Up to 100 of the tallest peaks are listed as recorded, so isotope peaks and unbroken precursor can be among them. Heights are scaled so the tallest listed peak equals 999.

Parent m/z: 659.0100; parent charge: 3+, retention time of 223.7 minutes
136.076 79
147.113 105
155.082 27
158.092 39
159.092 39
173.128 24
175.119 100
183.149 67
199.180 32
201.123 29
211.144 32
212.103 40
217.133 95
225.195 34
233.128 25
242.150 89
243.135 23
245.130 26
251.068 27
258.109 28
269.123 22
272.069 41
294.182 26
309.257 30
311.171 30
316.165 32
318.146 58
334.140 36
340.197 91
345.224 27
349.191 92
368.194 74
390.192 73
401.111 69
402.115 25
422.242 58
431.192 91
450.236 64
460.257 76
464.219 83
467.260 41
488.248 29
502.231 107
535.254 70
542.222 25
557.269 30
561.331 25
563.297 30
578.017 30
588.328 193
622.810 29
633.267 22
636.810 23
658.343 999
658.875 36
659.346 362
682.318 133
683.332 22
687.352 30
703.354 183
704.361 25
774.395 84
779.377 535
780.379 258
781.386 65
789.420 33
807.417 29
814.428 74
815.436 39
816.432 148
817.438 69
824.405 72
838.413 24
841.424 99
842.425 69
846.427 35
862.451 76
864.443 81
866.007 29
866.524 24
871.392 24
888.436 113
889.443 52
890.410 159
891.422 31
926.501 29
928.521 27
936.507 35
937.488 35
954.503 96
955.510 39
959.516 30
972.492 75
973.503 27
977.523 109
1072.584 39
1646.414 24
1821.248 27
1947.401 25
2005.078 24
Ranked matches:
1) GPNVVGPYGLLQPFADAMK with an M+1 precursor	good
Chemical formula: C91H140N22O25S | Explained intensity: 38% | Cleavages seen: 12 of 18 | Protein match: NADH-ubiquinone oxidoreductase chain 1 (MT-ND1, P03886) | Location: 36-54 | Neutral mass: 1974.008 Da (M+1 peak)
Peaks accounted for:
779.38 y7
780.38 y7 iso1
890.41 y8-NH3
682.32 y6
502.23 int. PFADA
147.11 y1
841.42 b9
954.50 b10
349.19 y3
431.19 int. PFAD
340.20 a4
464.22 y4
136.08 imm(Y)
368.19 b4
390.19 y7(2+)
824.41 b9-NH3
535.25 y5
842.43 b9 iso1
781.39 y7 iso2
450.24 b5-NH3
318.15 int. GPY
467.26 b5
955.51 b10 iso1
334.14 int. FAD
936.51 b10-H2O
937.49 b10-NH3
316.17 int. PFA
311.17 int. PNV
258.11 int. ADA
155.08 b2
633.27 int. PFADAM
269.12 b3

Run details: Origin (species): Homo sapiens. Sample conditions: material: colon mucosa biopsy (sigmoid); clinical group: healthy control; method: nanoLC C18, Q Exactive Plus, positive DDA, label-free. Enzymatic digestion was performed using trypsin. Precursors were fragmented using HCD.